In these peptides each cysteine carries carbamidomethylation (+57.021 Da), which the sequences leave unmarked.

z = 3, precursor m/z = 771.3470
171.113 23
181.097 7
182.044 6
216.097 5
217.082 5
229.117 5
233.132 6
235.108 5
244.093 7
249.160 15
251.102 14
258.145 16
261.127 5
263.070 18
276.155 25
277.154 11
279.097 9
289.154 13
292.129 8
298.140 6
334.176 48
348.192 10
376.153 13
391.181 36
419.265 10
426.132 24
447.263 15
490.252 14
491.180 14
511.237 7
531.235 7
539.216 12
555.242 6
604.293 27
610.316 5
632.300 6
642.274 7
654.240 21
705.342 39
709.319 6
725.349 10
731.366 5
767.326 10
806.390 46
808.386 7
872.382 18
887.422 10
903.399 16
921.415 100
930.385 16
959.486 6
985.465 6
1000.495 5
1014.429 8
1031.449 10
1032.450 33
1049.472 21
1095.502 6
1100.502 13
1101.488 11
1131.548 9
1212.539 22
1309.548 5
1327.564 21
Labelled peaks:
- b2, 171.113
- int. TN, 216.097
- int. DT, 217.082
- int. ID, 229.117
- int. M(+15.99)I-CO, 233.132
- int. AY, 235.108
- int. QD, 244.093
- int. YL-CO, 249.160
- int. YD-CO, 251.102
- y2-H2O, 258.145
- int. M(+15.99)I, 261.127
- int. DM(+15.99), 263.070
- y2, 276.155
- int. YL, 277.154
- int. YD, 279.097
- int. YQ, 292.129
- b3, 334.176
- int. AYL, 348.192
- int. DM(+15.99)I, 376.153
- y3, 391.181
- a4, 419.265
- int. YDM(+15.99), 426.132
- b4, 447.263
- y4, 490.252
- int. DM(+15.99)ID, 491.180
- int. LYDM(+15.99), 539.216
- int. YLYD, 555.242
- y5, 604.293
- b5, 610.316
- y6, 705.342
- b6, 725.349
- y7, 806.390
- b7-CH4SO, 808.386
- b7, 872.382
- y8-H2O, 903.399
- y8, 921.415
- b8, 985.465
- y9-NH3, 1032.450
- y9, 1049.472
- b9, 1100.502
- y10, 1212.539
- y11-H2O, 1309.548
- y11, 1327.564
Peptide call: VAYLYDM(+15.99)IDYQDTTNVDEK (near certain, 99%)
PTMs: oxidation on M7
Theoretical neutral mass: 2311.0202 Da
Precursor error: -0.4 ppm
Intensity explained: 81%
Cleavages seen: 16 of 18
Protein's organism: Sordaria macrospora
Neutral mass: 2311.019 Da

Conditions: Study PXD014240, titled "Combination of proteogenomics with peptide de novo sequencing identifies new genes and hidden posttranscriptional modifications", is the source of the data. The analysed material came from Sordaria macrospora. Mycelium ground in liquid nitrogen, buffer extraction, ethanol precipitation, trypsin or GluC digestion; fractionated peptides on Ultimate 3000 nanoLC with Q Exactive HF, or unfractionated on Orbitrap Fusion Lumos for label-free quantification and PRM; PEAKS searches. Sample conditions: strain: R19027 (wild type); genotype: wild type; genome: PRJNA391581; material: mycelium; time: 7 days; medium: BMM liquid medium; method: trypsin digestion, pH 8. Peptides were produced with trypsin as the protease.